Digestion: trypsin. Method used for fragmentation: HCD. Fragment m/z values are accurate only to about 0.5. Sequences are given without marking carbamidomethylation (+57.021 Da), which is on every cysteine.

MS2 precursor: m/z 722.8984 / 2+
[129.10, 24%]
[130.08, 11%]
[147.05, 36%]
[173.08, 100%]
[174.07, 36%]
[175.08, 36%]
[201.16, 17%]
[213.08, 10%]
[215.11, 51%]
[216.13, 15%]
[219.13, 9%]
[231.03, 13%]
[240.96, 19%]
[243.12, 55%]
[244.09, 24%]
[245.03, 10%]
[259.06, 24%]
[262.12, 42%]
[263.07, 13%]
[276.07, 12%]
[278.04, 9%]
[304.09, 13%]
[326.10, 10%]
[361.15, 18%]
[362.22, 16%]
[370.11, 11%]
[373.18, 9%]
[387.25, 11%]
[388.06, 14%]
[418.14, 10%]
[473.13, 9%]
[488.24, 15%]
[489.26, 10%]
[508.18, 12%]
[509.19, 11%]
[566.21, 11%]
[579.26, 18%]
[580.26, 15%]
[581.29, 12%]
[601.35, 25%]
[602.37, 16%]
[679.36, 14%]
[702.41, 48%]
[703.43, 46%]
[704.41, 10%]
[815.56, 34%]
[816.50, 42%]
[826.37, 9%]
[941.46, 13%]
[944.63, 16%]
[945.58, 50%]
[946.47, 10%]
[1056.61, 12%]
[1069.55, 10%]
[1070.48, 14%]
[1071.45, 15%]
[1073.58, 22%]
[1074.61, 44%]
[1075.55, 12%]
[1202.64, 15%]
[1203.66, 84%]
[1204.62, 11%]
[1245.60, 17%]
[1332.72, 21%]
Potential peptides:
1. IEEEELTLTIVR: 99%
Mods: none
Calculated mass: 1443.7821 Da
Precursor error: +0.1 ppm
Explained intensity: 26%
Bonds covered: 9 of 11
Precursor neutral mass: 1443.782 Da
Fragment matches:
[129.10, 24%] [none]
[130.08, 11%] [none]
[147.05, 36%] [none]
[173.08, 100%] [none]
[174.07, 36%] [none]
[175.08, 36%] [y1]
[201.16, 17%] [none]
[213.08, 10%] [none]
[215.11, 51%] [a2]
[216.13, 15%] [none]
[219.13, 9%] [none]
[231.03, 13%] [none]
[240.96, 19%] [none]
[243.12, 55%] [b2]
[244.09, 24%] [none]
[245.03, 10%] [none]
[259.06, 24%] [none]
[262.12, 42%] [none]
[263.07, 13%] [none]
[276.07, 12%] [none]
[278.04, 9%] [none]
[304.09, 13%] [none]
[326.10, 10%] [none]
[361.15, 18%] [none]
[362.22, 16%] [none]
[370.11, 11%] [none]
[373.18, 9%] [none]
[387.25, 11%] [y3]
[388.06, 14%] [none]
[418.14, 10%] [none]
[473.13, 9%] [a4 or y8 2+]
[488.24, 15%] [y4]
[489.26, 10%] [none]
[508.18, 12%] [none]
[509.19, 11%] [none]
[566.21, 11%] [none]
[579.26, 18%] [none]
[580.26, 15%] [none]
[581.29, 12%] [none]
[601.35, 25%] [y5]
[602.37, 16%] [none]
[679.36, 14%] [none]
[702.41, 48%] [y6]
[703.43, 46%] [none]
[704.41, 10%] [none]
[815.56, 34%] [y7]
[816.50, 42%] [none]
[826.37, 9%] [b7-H2O]
[941.46, 13%] [none]
[944.63, 16%] [y8]
[945.58, 50%] [none]
[946.47, 10%] [none]
[1056.61, 12%] [y9-NH3]
[1069.55, 10%] [none]
[1070.48, 14%] [none]
[1071.45, 15%] [none]
[1073.58, 22%] [y9]
[1074.61, 44%] [none]
[1075.55, 12%] [none]
[1202.64, 15%] [y10]
[1203.66, 84%] [none]
[1204.62, 11%] [none]
[1245.60, 17%] [none]
[1332.72, 21%] [none]